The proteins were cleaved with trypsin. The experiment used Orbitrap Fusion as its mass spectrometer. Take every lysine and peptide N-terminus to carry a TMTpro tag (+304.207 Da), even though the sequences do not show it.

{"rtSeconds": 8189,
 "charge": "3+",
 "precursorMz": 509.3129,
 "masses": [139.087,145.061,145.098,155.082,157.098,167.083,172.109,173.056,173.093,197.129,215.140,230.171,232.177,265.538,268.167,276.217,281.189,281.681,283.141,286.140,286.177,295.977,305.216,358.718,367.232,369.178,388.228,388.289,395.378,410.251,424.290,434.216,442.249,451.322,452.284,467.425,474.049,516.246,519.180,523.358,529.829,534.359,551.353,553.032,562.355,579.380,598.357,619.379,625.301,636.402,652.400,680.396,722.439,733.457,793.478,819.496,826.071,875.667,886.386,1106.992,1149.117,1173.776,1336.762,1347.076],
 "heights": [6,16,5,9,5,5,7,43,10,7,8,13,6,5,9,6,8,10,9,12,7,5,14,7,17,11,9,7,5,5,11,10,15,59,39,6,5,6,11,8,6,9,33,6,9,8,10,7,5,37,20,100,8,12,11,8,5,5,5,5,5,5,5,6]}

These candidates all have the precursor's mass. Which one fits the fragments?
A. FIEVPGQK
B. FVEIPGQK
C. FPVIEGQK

B, peptide FVEIPGQK. b and y ions matched in the spectrum: 7 for A, 9 for B and 4 for C.

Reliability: very high
Assignments:
- b3, 680.396
- y1, 451.322
- b1, 452.284
- y3, 636.402
- b2, 551.353
- a3, 652.400
- y4^2, 367.232
- whole tag, 305.216
- y4, 733.457
- b4, 793.478
- a1, 424.290
- y2-NH3^2, 281.681
- internal PGQ, 283.141
- internal PG, 155.082
- y2-NH3, 562.355
- internal IPG, 268.167
- a2, 523.358
- y2, 579.380
- y3-NH3, 619.379
- y4-NH3^2, 358.718